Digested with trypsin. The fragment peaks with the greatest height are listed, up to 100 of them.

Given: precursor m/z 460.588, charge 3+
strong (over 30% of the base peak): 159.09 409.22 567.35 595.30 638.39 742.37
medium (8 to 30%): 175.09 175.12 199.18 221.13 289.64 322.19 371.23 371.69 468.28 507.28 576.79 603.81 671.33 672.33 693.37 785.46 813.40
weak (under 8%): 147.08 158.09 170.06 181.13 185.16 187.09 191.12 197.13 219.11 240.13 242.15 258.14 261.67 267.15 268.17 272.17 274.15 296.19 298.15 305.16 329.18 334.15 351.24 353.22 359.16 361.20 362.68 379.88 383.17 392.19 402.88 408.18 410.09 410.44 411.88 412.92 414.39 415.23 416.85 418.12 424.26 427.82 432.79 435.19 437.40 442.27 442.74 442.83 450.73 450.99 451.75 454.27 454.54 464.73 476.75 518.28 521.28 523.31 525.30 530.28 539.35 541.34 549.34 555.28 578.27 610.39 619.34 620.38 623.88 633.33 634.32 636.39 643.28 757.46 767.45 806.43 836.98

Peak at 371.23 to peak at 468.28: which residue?
The residue mass of proline (P) is 97.05, which matches the gap of 97.05.

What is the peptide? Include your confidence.
KEIPVAFWSFR (0.99)

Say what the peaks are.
[(595.30, "y4"), (638.39, "b6"), (409.22, "y3"), (159.09, "imm W"), (567.35, "b5"), (742.37, "y5"), (468.28, "b4"), (813.40, "y6"), (175.12, "y1"), (785.46, "b7"), (371.23, "b3"), (289.64, "y4-NH3(2+)"), (322.19, "y2"), (371.69, "y5(2+)"), (539.35, "a5"), (353.22, "b3-H2O"), (268.17, "internal PVA"), (415.23, "internal PVAF"), (521.28, "b9-NH3(2+)"), (305.16, "y2-NH3"), (191.12, "internal AF-CO"), (610.39, "a6"), (298.15, "y4(2+)"), (767.45, "b7-H2O"), (219.11, "internal AF"), (197.13, "internal PV"), (392.19, "y3-NH3"), (578.27, "y4-NH3"), (158.09, "y1-NH3"), (620.38, "b6-H2O"), (258.14, "b2"), (334.15, "internal FW"), (240.13, "b2-H2O"), (549.34, "b5-H2O"), (757.46, "a7"), (362.68, "y5-H2O(2+)")]

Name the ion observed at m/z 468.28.
m/z 468.28 is labelled b4, which refers to the first 4 residues (KEIP), charge 1+.

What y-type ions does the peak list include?
y1, y2, y3, y4, y5 and y6.

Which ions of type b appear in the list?
b2, b3, b4, b5, b6 and b7.